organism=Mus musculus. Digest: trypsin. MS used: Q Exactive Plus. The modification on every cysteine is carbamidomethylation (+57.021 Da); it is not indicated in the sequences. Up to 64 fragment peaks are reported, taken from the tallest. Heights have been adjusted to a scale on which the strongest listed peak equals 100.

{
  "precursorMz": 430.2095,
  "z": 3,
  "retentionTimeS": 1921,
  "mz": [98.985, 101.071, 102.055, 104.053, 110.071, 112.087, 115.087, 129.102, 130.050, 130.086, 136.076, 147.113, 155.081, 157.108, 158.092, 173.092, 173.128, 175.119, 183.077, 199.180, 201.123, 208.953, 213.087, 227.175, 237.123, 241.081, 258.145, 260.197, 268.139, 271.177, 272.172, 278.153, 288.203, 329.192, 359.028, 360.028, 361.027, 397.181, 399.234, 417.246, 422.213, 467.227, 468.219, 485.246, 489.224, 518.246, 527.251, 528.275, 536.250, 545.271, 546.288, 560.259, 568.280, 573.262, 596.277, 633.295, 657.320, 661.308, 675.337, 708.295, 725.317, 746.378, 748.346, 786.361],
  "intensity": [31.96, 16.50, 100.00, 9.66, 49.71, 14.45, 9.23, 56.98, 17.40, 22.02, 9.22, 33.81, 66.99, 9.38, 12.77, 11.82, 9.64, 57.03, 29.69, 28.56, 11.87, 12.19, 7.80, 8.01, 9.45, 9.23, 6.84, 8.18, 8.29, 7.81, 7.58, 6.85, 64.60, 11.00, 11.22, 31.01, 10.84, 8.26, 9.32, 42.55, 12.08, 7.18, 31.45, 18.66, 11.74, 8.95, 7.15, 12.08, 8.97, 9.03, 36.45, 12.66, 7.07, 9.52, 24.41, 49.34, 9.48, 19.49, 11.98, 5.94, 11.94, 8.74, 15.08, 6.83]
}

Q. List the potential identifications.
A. EAERQEEELR [99%]

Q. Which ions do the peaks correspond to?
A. imm Q = 101.07, a1 = 102.06, imm R-NH3 = 112.09, y1-H2O = 157.11, y1-NH3 = 158.09, a2 = 173.09, y1 = 175.12, b2-H2O = 183.08, y2-NH3 = 271.18, y2 = 288.20, y3-H2O = 399.23, y3 = 417.25, b4-H2O = 468.22, AERQ internal = 485.25, y4-H2O = 528.28, y4 = 546.29, b5-H2O = 596.28, y5-H2O = 657.32, y5 = 675.34, b6-H2O = 725.32, y6-NH3 = 786.36

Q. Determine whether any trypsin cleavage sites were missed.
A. 1 missed, following R4.